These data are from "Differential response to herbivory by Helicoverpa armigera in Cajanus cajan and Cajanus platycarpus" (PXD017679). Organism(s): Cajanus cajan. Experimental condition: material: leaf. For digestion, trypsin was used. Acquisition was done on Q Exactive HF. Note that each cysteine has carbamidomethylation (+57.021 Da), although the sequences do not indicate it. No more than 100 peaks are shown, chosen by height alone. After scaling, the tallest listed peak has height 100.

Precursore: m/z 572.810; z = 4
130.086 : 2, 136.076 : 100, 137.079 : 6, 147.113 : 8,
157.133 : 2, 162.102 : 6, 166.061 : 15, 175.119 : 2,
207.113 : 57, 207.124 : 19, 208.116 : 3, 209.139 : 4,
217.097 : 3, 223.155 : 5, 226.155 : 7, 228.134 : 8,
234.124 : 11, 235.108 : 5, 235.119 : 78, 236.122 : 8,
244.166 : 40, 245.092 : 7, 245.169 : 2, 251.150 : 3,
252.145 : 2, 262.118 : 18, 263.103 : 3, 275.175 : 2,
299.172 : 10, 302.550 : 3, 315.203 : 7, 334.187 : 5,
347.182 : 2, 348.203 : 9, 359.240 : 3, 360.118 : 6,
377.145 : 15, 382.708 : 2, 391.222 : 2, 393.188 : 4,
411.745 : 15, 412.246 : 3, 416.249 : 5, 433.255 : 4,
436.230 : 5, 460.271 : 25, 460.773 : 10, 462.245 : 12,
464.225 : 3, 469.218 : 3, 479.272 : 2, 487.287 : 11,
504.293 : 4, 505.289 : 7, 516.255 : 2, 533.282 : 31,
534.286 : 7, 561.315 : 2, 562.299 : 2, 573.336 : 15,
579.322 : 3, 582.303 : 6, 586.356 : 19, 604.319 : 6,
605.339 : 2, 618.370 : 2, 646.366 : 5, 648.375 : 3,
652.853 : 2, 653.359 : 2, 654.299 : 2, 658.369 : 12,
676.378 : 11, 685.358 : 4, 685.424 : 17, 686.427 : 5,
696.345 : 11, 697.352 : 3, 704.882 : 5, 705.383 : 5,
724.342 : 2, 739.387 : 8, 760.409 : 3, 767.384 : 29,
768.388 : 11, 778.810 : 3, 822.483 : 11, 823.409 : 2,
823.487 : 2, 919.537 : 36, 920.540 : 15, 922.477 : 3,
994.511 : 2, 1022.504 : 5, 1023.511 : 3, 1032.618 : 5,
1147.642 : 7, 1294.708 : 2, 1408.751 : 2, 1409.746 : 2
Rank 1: AYPHINAINFDLPHVVATAPK [almost certain, 99%]
PTMs: none; Chemical formula: C107H162N28O28; Explained intensity: 82%; Bonds covered: 18 of 20; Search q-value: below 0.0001; Protein: 3'-hydroxy-N-methyl-(S)-coclaurine 4'-O-methyltransferase (KK1_031452, A0A151RWF1); Residues: 192-212; Protein's organism: Cajanus cajan; Measured neutral mass: 2287.211 Da; Order not shown by the fragments: A1-Y2, P3-H4
Labelled peaks:
m/z 136.076: immonium Y
m/z 235.119: internal-PH
m/z 207.113: a2
m/z 244.166: y2
m/z 919.537: y9
m/z 533.282: internal-PHINA
m/z 767.384: b7
m/z 460.271: y9²⁺
m/z 586.356: y6
m/z 207.124: internal-PH-CO
m/z 262.118: internal-NF
m/z 685.424: y7
m/z 377.145: internal-NFD
m/z 920.540: y9+i
m/z 411.745: y8²⁺
m/z 462.245: internal-PHIN
m/z 234.124: internal-NF-CO
m/z 487.287: y5
m/z 696.345: b6
m/z 768.388: b7+i
m/z 822.483: y8
m/z 299.172: internal-INA
m/z 460.773: y9²⁺+i
m/z 348.203: internal-PHI
m/z 739.387: a7
m/z 147.113: y1
m/z 228.134: internal-IN
m/z 236.122: internal-PH+i
m/z 534.286: internal-PHINA+i
m/z 226.155: y2-H2O
m/z 1147.642: y11
m/z 315.203: y3
m/z 137.079: immonium Y+i
m/z 582.303: b5
m/z 704.882: y13²⁺
m/z 646.366: internal-PHINAI
m/z 235.108: b2
m/z 436.230: internal-HINA
m/z 416.249: y4
m/z 1032.618: y10
m/z 223.155: internal-HI-CO
m/z 334.187: internal-PHV
m/z 686.427: y7+i
m/z 705.383: y13²⁺+i
m/z 504.293: internal-PHVVA
m/z 433.255: internal-PHVV
m/z 469.218: b4
m/z 263.103: internal-FD
m/z 217.097: b2-H2O
m/z 208.116: a2+i
m/z 251.150: internal-HI
m/z 697.352: b6+i
m/z 412.246: y8²⁺+i
m/z 245.169: y2+i
m/z 1408.751: y13
m/z 130.086: y1-NH3
m/z 823.487: y8+i
m/z 605.339: internal-PHVVAT
m/z 1409.746: y13+i
m/z 994.511: b9
m/z 1294.708: y12